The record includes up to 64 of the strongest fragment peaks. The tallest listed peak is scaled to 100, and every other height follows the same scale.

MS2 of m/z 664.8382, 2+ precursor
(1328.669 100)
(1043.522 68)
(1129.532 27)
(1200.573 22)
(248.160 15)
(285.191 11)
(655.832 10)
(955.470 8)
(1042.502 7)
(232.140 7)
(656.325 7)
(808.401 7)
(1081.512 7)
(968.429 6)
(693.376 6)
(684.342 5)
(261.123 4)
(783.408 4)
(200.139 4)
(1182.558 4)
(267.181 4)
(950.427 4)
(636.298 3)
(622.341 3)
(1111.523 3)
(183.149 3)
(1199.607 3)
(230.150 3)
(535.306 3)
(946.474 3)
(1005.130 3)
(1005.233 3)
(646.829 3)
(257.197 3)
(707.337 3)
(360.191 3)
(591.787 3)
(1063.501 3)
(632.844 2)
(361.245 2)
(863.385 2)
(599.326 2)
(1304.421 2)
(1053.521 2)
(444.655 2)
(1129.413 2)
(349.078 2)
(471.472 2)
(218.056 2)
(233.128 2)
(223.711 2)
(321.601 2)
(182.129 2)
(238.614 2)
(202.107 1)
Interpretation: KASSFDASSSITK [99%]
PTMs: none
Monoisotopic mass: 1327.6620 Da
Explained intensity: 64%
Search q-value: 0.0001
Taxon: Saccharomyces cerevisiae
Measured neutral mass: 1327.662 Da
Order taken from the database: none
Peak labels:
mz,ion
248.160,y2
361.245,y3
535.306,y5
622.341,y6
693.376,y7
808.401,y8
955.470,y9
1042.502,y10
1129.532,y11
1200.573,y12
200.139,b2
636.298,b6
707.337,b7
968.429,b10
1081.512,b11
1182.558,b12
591.787,b12²⁺
230.150,y2-H2O
1111.523,y11-H2O
182.129,b2-H2O
863.385,b9-H2O
950.427,b10-H2O
1063.501,b11-H2O
1053.521,a11
655.832,parent-H2O²⁺
656.325,parent-NH3²⁺
1328.669,parent

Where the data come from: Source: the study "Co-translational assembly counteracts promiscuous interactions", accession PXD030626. The sample was prepared from Saccharomyces cerevisiae. Sample conditions: material: affinity pull-down eluate. Protein cleavage by trypsin. Spectra from Orbitrap Fusion Lumos. Fragment m/z values are singly charged equivalents where a charge could be assigned, and as recorded otherwise.